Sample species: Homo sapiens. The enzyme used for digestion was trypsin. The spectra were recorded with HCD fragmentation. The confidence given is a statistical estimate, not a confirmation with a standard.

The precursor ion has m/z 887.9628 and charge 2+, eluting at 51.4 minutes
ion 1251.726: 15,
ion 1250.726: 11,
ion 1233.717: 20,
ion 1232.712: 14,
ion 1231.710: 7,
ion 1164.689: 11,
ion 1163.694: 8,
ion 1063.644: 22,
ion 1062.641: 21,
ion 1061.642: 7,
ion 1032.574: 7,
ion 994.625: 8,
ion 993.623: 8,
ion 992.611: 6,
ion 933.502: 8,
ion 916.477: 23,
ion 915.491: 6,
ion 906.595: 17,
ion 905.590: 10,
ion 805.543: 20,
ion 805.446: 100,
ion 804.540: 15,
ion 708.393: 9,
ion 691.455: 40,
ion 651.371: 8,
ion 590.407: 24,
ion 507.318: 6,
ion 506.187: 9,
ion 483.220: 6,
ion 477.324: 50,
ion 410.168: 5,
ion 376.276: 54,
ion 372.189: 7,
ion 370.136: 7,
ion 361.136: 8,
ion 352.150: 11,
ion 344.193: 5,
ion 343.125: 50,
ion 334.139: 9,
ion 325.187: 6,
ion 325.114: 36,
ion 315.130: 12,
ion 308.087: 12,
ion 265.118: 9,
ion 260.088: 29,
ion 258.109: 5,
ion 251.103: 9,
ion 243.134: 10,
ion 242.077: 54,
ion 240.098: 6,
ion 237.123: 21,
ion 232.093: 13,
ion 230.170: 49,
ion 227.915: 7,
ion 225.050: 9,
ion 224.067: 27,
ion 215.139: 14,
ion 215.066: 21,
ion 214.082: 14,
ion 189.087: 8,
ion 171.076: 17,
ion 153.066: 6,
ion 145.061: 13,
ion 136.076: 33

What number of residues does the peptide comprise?
16 amino acid residues.

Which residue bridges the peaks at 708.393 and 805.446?
That is a gap of 97.053, so it matches proline (P) (residue mass 97.053).

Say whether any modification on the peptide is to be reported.
Yes: a TMT 6/10/11-plex tag on K16.

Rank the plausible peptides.
1) LEESGGGLVQPGGSMK(tmt) (near certain, 99%)

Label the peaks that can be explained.
376.276 = y(1), 507.318 = y(2), 651.371 = y(4), 708.393 = y(5), 805.446 = y(6), 933.502 = y(7), 1032.574 = y(8), 243.134 = b(2), 915.491 = y(7)-H2O, 916.477 = y(7)-NH3, 215.139 = a(2), 325.187 = internal-VQP, 230.170 = cleaved tag

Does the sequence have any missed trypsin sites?
No.

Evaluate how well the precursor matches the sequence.
We calculate m/z 887.9640, so the error is -1.3 ppm.

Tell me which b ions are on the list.
b2.